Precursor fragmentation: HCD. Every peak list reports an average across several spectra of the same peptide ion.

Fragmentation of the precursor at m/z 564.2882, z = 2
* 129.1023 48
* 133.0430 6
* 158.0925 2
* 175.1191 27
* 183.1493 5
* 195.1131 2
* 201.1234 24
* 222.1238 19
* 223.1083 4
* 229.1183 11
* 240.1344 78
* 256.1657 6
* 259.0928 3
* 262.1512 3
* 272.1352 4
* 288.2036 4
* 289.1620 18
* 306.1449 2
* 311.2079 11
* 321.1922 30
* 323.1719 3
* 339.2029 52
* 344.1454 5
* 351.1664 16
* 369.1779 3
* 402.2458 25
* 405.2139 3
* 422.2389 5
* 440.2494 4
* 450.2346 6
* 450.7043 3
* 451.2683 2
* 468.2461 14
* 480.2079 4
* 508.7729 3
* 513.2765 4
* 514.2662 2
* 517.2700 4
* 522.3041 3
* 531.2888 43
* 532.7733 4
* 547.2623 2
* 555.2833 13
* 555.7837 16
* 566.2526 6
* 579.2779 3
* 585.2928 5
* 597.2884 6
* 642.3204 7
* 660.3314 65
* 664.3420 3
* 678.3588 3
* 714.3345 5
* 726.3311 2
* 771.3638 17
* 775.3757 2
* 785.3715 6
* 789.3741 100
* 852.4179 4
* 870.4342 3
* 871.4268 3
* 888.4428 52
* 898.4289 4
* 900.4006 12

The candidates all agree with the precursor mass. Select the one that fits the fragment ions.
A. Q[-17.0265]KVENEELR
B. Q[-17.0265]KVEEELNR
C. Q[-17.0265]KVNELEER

B, Q[-17.0265]KVEEELNR. Per candidate, the matched b and y ions number 9 for A, 13 for B and 6 for C.

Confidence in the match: very high
Assigned peaks: 789.3741 y6, 240.1344 b2, 660.3314 y5, 888.4428 y7, 339.2029 b3, 531.2888 y4, 321.1922 b3-H2O, 175.1191 y1, 402.2458 y3, 201.1234 int(VE-CO), 222.1238 b2-H2O, 289.1620 y2, 771.3638 y6-H2O, 555.7837 precursor-H2O^2+ isotope, 468.2461 b4, 555.2833 precursor-H2O^2+, 229.1183 int(VE), 311.2079 a3, 642.3204 y5-H2O, 450.2346 b4-H2O, 597.2884 b5, 513.2765 y4-H2O, 272.1352 y2-NH3, 223.1083 b2-NH3, 440.2494 a4, 579.2779 b5-H2O, 870.4342 y7-H2O, 508.7729 y8^2+, 259.0928 int(EE), 871.4268 y7-H2O isotope, 726.3311 b6, 514.2662 y4-NH3, 158.0925 y1-NH3